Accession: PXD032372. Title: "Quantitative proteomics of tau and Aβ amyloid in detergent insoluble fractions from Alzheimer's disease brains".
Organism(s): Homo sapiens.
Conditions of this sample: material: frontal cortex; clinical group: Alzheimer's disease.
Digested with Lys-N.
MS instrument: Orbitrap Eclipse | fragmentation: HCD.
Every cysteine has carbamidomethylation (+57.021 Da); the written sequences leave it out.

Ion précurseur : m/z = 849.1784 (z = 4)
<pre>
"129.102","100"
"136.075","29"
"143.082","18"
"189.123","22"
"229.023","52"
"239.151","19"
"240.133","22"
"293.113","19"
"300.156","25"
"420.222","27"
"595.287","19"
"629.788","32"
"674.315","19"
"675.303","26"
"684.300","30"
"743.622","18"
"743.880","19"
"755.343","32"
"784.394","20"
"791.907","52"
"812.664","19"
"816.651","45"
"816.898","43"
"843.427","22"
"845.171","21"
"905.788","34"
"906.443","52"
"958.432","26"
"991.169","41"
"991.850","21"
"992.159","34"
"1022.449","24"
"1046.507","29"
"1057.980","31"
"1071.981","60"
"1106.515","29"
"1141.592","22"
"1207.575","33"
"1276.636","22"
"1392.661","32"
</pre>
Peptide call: KQYPYNNLYLERGGDPSKEPERVVHYEI [toss-up, 60%]
Interpreted peaks: b12(2+) (791.907); b15(2+) (906.443); y25(3+) (992.159); y26(3+) (1046.507); imm Y (136.075); b3 (420.222); b2-17 (240.133); y9 (1141.592); b2-18 (239.151)